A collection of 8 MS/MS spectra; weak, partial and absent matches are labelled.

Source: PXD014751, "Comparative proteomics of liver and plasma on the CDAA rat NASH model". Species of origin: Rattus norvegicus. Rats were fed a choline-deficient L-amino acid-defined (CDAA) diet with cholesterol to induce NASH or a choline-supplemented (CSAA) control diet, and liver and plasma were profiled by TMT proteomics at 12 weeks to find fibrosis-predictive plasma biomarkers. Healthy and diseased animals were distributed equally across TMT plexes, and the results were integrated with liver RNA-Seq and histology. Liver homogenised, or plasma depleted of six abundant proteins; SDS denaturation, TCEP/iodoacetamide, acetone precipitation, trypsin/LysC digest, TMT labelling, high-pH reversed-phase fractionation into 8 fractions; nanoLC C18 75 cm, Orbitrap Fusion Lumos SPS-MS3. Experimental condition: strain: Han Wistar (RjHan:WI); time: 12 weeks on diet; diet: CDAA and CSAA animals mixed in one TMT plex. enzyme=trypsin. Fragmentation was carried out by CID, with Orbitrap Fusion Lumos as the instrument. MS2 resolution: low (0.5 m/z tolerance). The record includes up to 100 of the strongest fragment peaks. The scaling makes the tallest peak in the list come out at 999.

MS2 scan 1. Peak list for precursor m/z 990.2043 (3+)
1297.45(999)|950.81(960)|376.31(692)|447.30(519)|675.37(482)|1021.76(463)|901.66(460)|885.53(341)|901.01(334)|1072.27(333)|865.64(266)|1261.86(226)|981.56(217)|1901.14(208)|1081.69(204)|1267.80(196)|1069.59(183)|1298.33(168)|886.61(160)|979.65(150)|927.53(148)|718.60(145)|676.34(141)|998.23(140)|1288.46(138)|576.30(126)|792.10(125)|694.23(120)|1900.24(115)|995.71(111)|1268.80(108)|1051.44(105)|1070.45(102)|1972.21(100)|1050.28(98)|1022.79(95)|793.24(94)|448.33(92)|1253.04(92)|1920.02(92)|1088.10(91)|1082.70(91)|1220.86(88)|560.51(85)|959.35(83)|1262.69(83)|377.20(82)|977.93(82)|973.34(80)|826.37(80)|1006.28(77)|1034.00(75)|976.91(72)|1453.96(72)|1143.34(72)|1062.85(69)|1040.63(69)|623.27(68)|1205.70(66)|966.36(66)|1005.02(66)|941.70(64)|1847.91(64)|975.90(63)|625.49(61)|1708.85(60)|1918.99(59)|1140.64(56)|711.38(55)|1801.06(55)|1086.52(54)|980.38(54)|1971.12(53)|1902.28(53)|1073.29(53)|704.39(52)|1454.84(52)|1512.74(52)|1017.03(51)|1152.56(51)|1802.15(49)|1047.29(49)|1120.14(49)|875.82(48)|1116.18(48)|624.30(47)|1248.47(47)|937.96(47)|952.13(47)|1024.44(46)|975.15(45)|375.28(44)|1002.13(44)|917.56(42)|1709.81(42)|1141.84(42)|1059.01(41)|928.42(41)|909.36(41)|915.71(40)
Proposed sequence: (+229.16)-AQFVPLPVSVSVEFAVAATDC(+47.98)IAK(+229.16)
Confidence: probable
Precursor mass error: -4.1 ppm
Taxon: Bos taurus
Stretches of unproven order: A1-F3, P5-L6, P7-V8, S9-V10, S11-V12
Annotation:
376.31,y1
377.20,y1 isotope
447.30,y2
448.33,y2 isotope
560.51,y3
576.30,b3
675.37,b4
676.34,b4 isotope
711.38,y4
718.60,b12-H2O++
792.10,b13++
826.37,y5
865.64,b14++
885.53,b6
886.61,b6 isotope
901.01,y15++ or b15++
927.53,y6
928.42,y6 isotope
941.70,b16-H2O++
950.81,b16++
981.56,y7-NH3
1021.76,b18++
1069.59,y8
1070.45,y8 isotope
1072.27,b19++
1081.69,b8
1082.70,b8 isotope
1261.86,b22++ or y22-H2O++
1267.80,b10
1268.80,b10 isotope
1288.46,b23-H2O++
1297.45,b23++
1453.96,b12
1454.84,b12 isotope
1801.06,b15
1802.15,b15 isotope
1900.24,b16
1971.12,b17

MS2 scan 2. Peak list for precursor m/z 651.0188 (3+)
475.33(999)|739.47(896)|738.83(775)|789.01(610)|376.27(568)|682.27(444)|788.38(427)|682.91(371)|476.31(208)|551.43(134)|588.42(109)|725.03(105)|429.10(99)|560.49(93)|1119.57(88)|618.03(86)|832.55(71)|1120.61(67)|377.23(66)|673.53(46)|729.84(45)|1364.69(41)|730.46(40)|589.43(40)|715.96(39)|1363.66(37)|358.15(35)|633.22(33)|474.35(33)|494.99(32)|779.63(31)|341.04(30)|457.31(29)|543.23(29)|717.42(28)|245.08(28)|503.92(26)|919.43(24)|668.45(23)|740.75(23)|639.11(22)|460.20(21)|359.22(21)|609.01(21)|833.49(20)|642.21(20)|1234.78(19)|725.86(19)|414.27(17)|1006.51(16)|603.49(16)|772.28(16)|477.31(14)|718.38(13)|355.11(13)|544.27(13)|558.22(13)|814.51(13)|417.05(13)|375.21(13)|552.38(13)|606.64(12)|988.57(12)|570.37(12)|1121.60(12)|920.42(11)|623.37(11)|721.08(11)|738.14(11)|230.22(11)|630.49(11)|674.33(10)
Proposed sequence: (+229.16)-ALENN(+0.98)M(+15.99)SLDEIVK(+229.16)
Confidence: uncertain
Not ruled out: (+229.16)-ALEN(+0.98)NM(+15.99)SLDEIVK(+229.16) (uncertain)
Taxon: Rattus norvegicus
Annotation (first sequence):
376.27,y1
377.23,y1 isotope
457.31,y2-H2O
460.20,b6++
475.33,y2
476.31,y2 isotope
503.92,b7++
543.23,b3
544.27,b3 isotope
551.43,b8-H2O++
560.49,b8++
588.42,y3
589.43,y3 isotope
609.01,b9-H2O++
618.03,b9++
673.53,b10-H2O++
682.27,b10++
717.42,y4
718.38,y4 isotope
729.84,b11-H2O++
738.83,b11++
788.38,b12++
832.55,y5
833.49,y5 isotope
919.43,b6
920.42,b6 isotope
1006.51,b7
1119.57,b8
1120.61,b8 isotope
1363.66,b10

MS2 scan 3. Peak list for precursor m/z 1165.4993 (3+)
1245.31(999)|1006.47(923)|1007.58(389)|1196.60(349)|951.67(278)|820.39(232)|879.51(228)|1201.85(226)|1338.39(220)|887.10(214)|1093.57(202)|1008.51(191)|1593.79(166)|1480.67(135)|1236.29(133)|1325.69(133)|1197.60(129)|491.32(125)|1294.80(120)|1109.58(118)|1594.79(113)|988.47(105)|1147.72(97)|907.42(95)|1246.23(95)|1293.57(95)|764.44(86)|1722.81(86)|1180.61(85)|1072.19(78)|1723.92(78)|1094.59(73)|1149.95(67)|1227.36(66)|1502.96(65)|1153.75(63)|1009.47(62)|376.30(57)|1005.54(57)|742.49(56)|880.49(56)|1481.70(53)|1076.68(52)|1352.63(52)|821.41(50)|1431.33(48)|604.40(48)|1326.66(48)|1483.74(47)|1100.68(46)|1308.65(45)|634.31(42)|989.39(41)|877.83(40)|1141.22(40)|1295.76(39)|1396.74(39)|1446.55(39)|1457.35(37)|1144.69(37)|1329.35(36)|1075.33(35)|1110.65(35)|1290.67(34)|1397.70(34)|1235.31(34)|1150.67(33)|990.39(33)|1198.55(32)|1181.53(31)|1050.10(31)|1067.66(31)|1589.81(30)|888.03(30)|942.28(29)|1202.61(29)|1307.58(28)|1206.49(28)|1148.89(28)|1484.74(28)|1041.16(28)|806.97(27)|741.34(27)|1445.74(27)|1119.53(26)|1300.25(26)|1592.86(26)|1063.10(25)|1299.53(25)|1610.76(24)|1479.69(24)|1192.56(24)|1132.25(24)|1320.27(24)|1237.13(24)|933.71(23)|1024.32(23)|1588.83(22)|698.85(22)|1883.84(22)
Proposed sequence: (+229.16)-C(+57.02)DEWSVSSN(+0.98)GQIEC(+57.02)ESAESTEDC(+57.02)IDK(+229.16)
Confidence: probable
Precursor mass error: -2.5 ppm
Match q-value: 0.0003
Stretches of unproven order: C1-E3, T20-E21
Annotation:
376.30,y1
491.32,y2
604.40,y3
634.31,b3
698.85,y10++
764.44,y4
806.97,y12++
820.39,b4
821.41,b4 isotope
879.51,y5
880.49,y5 isotope
887.10,y13++
907.42,b5
951.67,y14++
988.47,b6-H2O
989.39,b6-H2O isotope
1006.47,b6 or b15++
1050.10,b16++
1072.19,y16++
1093.57,b7
1094.59,b7 isotope
1100.68,y17++
1109.58,y7
1110.65,y7 isotope
1180.61,b8
1181.53,b8 isotope
1196.60,y8
1197.60,y8 isotope
1201.85,y19++
1236.29,y20-H2O++
1245.31,y20++
1294.80,y21++
1325.69,y9
1326.66,y9 isotope
1338.39,y22++
1352.63,b10
1396.74,y10
1397.70,y10 isotope
1431.33,y23++
1480.67,b11
1481.70,b11 isotope
1483.74,y11
1484.74,y11 isotope
1593.79,b12
1722.81,b13
1723.92,b13 isotope
1883.84,y14-H2O

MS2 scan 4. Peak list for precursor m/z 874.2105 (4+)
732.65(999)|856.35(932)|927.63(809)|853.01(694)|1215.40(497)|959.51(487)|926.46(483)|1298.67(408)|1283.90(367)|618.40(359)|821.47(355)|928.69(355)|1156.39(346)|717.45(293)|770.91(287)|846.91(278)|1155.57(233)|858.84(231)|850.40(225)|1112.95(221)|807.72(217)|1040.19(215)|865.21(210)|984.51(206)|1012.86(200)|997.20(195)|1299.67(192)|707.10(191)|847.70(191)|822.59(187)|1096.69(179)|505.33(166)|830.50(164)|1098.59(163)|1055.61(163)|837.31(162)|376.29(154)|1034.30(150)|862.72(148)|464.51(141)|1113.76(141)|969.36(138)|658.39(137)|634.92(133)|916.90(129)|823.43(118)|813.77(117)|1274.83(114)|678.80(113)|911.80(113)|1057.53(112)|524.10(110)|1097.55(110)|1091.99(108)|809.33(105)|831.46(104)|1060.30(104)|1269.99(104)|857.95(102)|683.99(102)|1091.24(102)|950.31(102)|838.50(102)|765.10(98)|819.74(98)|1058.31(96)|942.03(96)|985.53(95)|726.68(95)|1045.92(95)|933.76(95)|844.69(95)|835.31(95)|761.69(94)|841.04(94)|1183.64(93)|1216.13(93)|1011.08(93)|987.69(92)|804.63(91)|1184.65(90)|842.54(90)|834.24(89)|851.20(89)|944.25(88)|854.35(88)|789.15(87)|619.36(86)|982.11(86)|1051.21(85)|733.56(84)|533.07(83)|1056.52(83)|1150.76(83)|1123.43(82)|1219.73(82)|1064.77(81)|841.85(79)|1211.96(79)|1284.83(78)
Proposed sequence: (+229.16)-EVAEYYAQN(+0.98)GNSAEK(+229.16)WEHPLVIEK(+229.16) selected as M+1
Confidence: favoured
Not ruled out: (+229.16)-EVAEYYAQNGN(+0.98)SAEK(+229.16)WEHPLVIEK(+229.16) selected as M+1 (outside chance)
Taxon: Rattus norvegicus
Annotation (first sequence):
376.29,y1
505.33,y2
618.40,y3
619.36,y3 isotope
658.39,b4
717.45,y4
732.65,y15+++
821.47,b5
822.59,b5 isotope
830.50,y5
831.46,y5 isotope
856.35,b18+++
926.46,b20+++
927.63,y6
928.69,y6 isotope
959.51,b21+++
969.36,y12++
984.51,b6
985.53,b6 isotope
1012.86,y13++ or y22+++
1055.61,b7
1056.52,b7 isotope
1057.53,b15++
1064.77,y7
1150.76,b16++
1155.57,y16++ or a8
1183.64,b8
1215.40,b17++
1219.73,y17++
1283.90,b18++
1298.67,b9
1299.67,b9 isotope

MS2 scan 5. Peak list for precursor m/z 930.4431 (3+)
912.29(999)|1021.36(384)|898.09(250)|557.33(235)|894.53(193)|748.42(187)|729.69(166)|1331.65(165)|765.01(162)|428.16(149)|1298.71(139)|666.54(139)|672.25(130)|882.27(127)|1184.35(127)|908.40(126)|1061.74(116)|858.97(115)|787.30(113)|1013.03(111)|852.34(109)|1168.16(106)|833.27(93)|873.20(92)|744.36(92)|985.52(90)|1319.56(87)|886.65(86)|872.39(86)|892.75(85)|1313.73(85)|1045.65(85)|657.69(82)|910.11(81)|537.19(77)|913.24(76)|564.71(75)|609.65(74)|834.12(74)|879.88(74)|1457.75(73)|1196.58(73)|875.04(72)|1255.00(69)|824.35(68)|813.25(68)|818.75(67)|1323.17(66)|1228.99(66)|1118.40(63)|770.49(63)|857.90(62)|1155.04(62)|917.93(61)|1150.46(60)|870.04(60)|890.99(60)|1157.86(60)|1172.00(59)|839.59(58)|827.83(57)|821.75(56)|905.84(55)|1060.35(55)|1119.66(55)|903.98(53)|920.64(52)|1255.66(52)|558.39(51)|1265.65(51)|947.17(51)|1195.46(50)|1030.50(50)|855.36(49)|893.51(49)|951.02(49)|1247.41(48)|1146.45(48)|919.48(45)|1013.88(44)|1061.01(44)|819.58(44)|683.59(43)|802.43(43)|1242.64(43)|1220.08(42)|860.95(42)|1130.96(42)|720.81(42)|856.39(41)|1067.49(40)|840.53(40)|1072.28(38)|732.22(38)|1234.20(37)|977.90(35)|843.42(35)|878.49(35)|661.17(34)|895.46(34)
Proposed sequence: (+229.16)-SEGQLN(+0.98)GETNAPIEGNQAGDTAASAR selected as M+1
Confidence: favoured
Annotation:
428.16,b2-H2O
666.54,b11++
729.69,y15++
744.36,b5
748.42,y8
765.01,y16++
872.39,y18++
912.29,b16-H2O++
985.52,b17++
1021.36,b18++
1045.65,b8
1061.74,y11
1146.45,b9
1184.35,b22-H2O++
1242.64,b10-H2O
1298.71,b25-H2O++
1313.73,b11-H2O
1331.65,b11
1457.75,y15

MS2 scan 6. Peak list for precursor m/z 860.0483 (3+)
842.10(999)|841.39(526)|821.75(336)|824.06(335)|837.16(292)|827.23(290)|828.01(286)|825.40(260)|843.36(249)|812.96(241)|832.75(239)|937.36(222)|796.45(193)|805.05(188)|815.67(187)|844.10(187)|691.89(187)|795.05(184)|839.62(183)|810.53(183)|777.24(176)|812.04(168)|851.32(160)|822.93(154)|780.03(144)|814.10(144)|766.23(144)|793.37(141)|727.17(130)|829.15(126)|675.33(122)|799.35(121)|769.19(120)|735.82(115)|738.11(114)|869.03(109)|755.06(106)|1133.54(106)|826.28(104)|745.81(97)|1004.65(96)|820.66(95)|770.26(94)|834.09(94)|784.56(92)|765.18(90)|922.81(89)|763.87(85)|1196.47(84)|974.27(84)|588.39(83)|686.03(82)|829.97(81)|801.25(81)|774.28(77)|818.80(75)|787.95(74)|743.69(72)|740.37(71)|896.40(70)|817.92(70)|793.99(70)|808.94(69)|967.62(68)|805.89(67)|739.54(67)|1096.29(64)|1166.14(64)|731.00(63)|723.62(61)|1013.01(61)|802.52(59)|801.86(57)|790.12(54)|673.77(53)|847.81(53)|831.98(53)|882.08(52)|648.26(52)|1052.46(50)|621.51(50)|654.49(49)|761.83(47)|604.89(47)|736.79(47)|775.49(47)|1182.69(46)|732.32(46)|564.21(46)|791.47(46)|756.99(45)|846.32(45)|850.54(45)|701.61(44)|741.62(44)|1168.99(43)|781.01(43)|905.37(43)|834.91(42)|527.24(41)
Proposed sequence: (+229.16)-ETQSPAPLQNSSGDPAEEES(+79.97)PV
Confidence: favoured
Annotation:
588.39,b3
675.33,b4
691.89,b11++
763.87,b13++
769.19,y6
821.75,b14++
825.40,b6-H2O
826.28,b6-H2O isotope
843.36,b6
937.36,y8
1052.46,y9
1133.54,b20-H3PO4++
1196.47,y11

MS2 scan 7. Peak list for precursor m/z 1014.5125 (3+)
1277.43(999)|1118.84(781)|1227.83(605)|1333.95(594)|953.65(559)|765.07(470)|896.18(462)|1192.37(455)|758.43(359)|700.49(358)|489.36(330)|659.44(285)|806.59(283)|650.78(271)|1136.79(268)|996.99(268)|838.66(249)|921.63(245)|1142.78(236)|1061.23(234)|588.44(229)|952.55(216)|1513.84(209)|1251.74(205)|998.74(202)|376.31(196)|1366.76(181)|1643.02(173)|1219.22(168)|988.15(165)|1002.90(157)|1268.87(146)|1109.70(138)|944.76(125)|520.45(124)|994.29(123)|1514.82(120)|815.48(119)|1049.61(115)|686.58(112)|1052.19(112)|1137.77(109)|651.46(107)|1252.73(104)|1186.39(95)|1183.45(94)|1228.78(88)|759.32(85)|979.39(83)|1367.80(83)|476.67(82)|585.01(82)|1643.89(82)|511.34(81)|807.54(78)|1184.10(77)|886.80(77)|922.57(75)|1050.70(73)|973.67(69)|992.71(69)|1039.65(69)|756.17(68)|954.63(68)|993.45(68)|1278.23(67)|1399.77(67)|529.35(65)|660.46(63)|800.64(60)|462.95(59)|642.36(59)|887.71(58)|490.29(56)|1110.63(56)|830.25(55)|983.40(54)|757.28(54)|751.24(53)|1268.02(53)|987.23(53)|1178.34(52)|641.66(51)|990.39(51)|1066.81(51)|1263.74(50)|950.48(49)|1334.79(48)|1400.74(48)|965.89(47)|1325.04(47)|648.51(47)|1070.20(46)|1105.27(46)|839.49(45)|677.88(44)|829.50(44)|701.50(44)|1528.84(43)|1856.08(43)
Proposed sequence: (+229.16)-SIVNN(+0.98)GHSFNVEFDDSQDFAVLK(+229.16)
Confidence: probable
Not ruled out: (+229.16)-SIVN(+0.98)NGHSFNVEFDDSQDFAVLK(+229.16) (outside chance)
Precursor mass error: -0.9 ppm
Taxon: Rattus norvegicus
Stretches of unproven order: S1-V3, N4-N5
Annotation (first sequence):
376.31,y1
476.67,b7++
489.36,y2
490.29,y2 isotope
511.34,b3-H2O or b8-H2O++
520.45,b8++
529.35,b3
588.44,y3
650.78,b10++
659.44,y4
660.46,y4 isotope
700.49,b11++
758.43,b5
759.32,b5 isotope
765.07,b12++
806.59,y5
807.54,y5 isotope
815.48,b6
829.50,b13-H2O++
838.66,b13++ or y20+++
896.18,b14++
921.63,y6
922.57,y6 isotope
952.55,b7
953.65,b15++
988.15,b16-H2O++
996.99,b16++
1039.65,b8
1049.61,y7
1050.70,y7 isotope
1052.19,b17-H2O++
1061.23,b17++
1105.27,y17-H2O++
1109.70,b18-H2O++
1118.84,b18++
1136.79,y8
1137.77,y8 isotope
1142.78,y18++
1192.37,b19++
1227.83,b20++
1251.74,y9
1252.73,y9 isotope
1277.43,b21++
1333.95,b22++
1366.76,y10
1367.80,y10 isotope
1399.77,b11
1400.74,b11 isotope
1513.84,y11
1514.82,y11 isotope
1528.84,b12
1856.08,y14

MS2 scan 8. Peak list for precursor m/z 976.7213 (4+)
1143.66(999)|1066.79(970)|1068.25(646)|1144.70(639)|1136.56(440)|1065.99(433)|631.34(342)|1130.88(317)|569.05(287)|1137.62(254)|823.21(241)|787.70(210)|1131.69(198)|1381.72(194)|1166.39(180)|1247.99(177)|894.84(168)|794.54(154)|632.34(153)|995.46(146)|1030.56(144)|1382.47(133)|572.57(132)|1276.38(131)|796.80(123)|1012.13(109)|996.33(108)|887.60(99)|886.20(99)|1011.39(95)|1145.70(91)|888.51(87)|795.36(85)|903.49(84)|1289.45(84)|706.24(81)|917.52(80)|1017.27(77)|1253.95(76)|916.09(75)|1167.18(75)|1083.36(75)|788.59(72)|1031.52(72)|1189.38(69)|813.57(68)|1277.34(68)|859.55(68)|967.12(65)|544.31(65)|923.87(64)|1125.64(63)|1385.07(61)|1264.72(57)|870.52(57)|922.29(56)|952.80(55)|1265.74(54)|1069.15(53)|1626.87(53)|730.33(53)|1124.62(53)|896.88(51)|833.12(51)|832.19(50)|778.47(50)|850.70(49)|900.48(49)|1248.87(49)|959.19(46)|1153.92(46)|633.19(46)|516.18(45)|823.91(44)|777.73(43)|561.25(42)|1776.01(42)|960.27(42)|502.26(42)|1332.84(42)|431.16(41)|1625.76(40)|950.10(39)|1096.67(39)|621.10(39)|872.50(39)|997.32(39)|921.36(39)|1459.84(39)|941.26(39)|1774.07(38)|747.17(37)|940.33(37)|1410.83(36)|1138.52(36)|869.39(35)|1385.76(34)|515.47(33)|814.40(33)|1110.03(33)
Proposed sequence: not identified